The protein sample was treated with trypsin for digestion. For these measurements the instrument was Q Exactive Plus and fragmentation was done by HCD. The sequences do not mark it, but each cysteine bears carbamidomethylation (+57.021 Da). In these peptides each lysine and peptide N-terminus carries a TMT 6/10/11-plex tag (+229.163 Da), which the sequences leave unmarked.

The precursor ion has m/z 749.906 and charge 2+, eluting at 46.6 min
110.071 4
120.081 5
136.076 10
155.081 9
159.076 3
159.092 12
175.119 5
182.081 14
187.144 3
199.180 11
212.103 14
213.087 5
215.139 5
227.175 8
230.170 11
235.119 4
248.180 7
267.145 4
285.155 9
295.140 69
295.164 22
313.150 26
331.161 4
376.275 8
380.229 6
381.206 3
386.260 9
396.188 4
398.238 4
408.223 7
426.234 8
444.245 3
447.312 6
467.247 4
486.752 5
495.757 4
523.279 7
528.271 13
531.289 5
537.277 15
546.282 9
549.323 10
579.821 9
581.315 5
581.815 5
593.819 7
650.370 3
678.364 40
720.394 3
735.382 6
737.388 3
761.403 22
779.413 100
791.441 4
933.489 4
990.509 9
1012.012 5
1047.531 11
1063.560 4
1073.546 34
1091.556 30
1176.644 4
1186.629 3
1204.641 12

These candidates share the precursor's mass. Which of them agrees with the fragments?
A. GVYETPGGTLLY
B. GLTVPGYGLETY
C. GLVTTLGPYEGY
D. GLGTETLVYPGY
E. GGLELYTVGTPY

The answer is A. Matching the b and y ions to the spectrum gives 11 for A, 1 for B, 1 for C, 1 for D and 1 for E.

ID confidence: 0.99
Labelled peaks:
b5 779.413
b4 678.364
b9-H2O 1073.546
b9 1091.556
int TPGG 313.150
y2 295.164
b5-H2O 761.403
int PGG 212.103
y1 182.081
b10 1204.641
intact tag 230.170
int LL-CO 199.180
b3 549.323
Imm-Y 136.076
b8 990.509
int PG 155.081
b2 386.260
int LL 227.175
int PGGTL 426.234
int TL 215.139
b7 933.489
a9 1063.560
a10 1176.644
int GT 159.076
a4 650.370
y7 720.394
int TL-CO 187.144
b10-H2O 1186.629